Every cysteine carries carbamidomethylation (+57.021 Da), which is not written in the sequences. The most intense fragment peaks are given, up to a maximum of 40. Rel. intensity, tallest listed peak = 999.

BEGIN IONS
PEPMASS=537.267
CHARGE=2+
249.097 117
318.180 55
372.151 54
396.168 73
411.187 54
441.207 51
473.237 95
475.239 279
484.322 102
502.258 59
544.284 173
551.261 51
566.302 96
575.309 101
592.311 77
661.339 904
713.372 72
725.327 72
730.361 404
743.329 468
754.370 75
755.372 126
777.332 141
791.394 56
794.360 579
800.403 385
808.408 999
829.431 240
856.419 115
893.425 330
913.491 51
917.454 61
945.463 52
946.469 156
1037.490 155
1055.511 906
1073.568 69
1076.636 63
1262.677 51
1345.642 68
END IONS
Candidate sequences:
- QHFSVGGWR: secure
Modified residues: none
Share of listed intensity explained: 32%
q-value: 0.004
From protein: (E3-independent) E2 ubiquitin-conjugating enzyme UBE2O (Ube2o, Q6ZPJ3)
Position in protein: 1126-1134
Measured neutral mass: 1072.519 Da
Interpreted peaks: 249.10 is b2-NH3; 396.17 is b3-NH3; 441.21 is b8-H2O++; 473.24 is y8++; 475.24 is y4; 661.34 is y6; 808.41 is y7; 945.46 is y8

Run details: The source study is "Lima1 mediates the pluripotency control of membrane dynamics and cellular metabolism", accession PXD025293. The sample analysed here came from Mus musculus. Sample details: treatment: proximity-dependent biotinylation of Lima1 interactors; extract: anti-biotin antibody enrichment of biotinylated peptides. Proteins were cut into peptides with trypsin. What were the spectra measured on? timsTOF Pro. Fragment m/z values are singly charged equivalents where a charge could be assigned, and as recorded otherwise.